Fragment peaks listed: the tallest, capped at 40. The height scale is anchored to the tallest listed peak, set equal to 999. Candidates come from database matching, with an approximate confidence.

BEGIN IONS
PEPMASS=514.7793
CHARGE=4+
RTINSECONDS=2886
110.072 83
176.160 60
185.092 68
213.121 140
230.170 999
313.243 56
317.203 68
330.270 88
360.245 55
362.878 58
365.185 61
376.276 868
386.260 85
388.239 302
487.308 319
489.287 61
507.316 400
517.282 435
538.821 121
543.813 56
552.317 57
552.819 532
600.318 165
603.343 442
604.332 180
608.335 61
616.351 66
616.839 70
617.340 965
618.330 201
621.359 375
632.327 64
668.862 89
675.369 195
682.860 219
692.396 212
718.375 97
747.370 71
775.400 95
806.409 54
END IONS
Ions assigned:
- 376.276: y1 +K(+229.16)
- 507.316: y2 +M
- 621.359: y3 +N
- 692.396: y4 +A
- 317.203: b1 +(+229.16)-S
- 388.239: b2 +A
- 517.282: b3 +E
- 618.330: b4 +T
- 747.370: b5 +E
- 552.819: b6^2 +K(+229.16)
- 617.340: b7^2 +E
- 682.860: b8^2 +M
- 718.375: b9^2 +A
- 775.400: b10^2 +N
- 603.343: y3-18
- 604.332: y3-17
- 675.369: y4-17
- 806.409: y5-17
- 600.318: b4-18
- 543.813: b6-18^2
- 608.335: b7-18^2
- 360.245: a2
- 489.287: a3
- 487.308: internal-EK(+229.16)
- 616.351: internal-EK(+229.16)E
- 230.170: cleaved tag
Likeliest peptide: (+229.16)-SAETEK(+229.16)EMANMK(+229.16)
Confidence: 0.99
Modified residues: a TMT 6/10/11-plex tag on the N-terminus, a TMT 6/10/11-plex tag on K6 and a TMT 6/10/11-plex tag on K12 | Error: -3.3 ppm | Protein: Myosin-1 (MYH1, Q8MJV0) | Position in protein: 845-856

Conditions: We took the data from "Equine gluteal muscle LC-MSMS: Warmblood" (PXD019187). The sample is from Equus caballus. The study asks which molecular changes drive myofibrillar myopathy (MFM) in Warmblood horses. Gluteus medius biopsies from 5 MFM and 4 control Warmblood horses were profiled by TMT10 quantitative proteomics alongside a separate mRNA-seq dataset. Snap-frozen gluteal muscle in RIPA buffer; FASP trypsin digest; C18 desalting; TMT10 labelling, pooled; OFFGEL fractionation into 12 fractions; EASY-nLC 1200 C18 nano-LC; Q Exactive HF-X, top 20 HCD. Protease for the digest: trypsin.